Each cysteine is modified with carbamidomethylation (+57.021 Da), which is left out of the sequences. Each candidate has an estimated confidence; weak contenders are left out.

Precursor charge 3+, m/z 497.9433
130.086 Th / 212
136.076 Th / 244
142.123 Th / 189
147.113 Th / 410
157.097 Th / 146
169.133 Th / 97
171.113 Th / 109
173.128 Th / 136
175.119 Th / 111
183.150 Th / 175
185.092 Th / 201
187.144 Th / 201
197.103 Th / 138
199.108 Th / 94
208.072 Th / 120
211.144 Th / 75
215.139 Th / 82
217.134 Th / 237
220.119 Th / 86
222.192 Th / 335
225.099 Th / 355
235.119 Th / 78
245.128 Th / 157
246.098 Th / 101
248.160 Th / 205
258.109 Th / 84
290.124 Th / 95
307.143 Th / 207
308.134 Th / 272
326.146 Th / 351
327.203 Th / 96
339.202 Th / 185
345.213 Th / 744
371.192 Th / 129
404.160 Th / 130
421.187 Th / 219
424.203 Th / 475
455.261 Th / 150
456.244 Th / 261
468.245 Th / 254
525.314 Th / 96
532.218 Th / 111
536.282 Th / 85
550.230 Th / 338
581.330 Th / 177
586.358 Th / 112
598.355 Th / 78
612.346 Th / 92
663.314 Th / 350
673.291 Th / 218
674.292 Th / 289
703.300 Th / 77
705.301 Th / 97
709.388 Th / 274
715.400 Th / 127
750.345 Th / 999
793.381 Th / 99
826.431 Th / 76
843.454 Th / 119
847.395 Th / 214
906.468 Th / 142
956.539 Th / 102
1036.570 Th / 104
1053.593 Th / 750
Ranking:
* ITSHPLQELQPTK [75%]
* VTTHPLQELQPTK [25%]
The fragments do not clearly separate these candidates.
Ion assignments, assuming the first: y1 (147.113), y2 (248.160), y3 (345.213), y5 (586.358), y6 (715.400), y7 (843.454), y8 (956.539), y9 (1053.593), b2 (215.139), b4^2+ (220.119), b5 (536.282), b8 (906.468), y1-NH3 (130.086), y3-H2O (327.203), y4-H2O (455.261), y4-NH3 (456.244), y7-NH3 (826.431), y9-NH3 (1036.570), a2 (187.144), TSH-H2O internal (308.134), TSH internal (326.146), PLQ internal (339.202), LQE internal (371.192), PLQE internal (468.245), PLQEL internal (581.330), PLQELQ internal (709.388)

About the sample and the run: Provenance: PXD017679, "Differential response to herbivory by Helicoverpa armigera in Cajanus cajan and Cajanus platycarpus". The sample was sourced from Cajanus cajan. Conditions of this sample: material: leaf. Protein digestion was performed with trypsin. Instrument for these spectra: Q Exactive HF.